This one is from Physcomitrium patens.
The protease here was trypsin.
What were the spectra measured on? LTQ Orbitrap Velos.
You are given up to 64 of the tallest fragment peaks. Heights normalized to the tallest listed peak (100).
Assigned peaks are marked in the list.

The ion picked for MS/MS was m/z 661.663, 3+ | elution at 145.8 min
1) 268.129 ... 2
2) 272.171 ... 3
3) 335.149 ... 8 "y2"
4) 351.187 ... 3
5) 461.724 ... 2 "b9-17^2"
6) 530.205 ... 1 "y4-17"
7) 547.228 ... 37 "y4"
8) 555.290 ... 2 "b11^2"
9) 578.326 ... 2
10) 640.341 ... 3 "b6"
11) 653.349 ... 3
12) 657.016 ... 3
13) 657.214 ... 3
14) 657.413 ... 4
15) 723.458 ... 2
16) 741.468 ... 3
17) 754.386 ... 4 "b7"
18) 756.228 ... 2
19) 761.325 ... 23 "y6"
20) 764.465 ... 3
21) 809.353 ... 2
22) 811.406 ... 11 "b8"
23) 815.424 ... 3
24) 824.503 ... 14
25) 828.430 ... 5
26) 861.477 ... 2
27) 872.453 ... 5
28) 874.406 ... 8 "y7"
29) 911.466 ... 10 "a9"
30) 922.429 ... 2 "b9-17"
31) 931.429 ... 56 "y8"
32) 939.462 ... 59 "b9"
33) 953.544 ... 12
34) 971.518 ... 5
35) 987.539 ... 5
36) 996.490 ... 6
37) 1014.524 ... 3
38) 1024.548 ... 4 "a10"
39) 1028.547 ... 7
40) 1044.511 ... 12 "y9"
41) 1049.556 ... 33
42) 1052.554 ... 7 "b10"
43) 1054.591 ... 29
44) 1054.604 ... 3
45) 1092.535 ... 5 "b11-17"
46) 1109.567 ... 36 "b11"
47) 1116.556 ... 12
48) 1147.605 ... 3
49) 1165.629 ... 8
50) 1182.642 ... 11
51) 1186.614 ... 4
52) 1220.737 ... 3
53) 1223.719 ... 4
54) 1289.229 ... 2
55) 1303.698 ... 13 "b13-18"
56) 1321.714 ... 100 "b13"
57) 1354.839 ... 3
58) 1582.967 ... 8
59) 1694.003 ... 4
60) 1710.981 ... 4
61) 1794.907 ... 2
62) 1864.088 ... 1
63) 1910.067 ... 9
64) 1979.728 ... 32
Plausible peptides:
#1 IGRPTDNGQIGIVDPDC[Carbamidomethyl]R: firm
Modifications: carbamidomethylation on C17
Elemental formula: C81H135N27O29S
Calculated mass: 1981.9640 Da
Bonds covered: 10 of 17
Neutral mass: 1981.967 Da
Residues the ladder does not order: I1-D6, P15-D16, C17-R18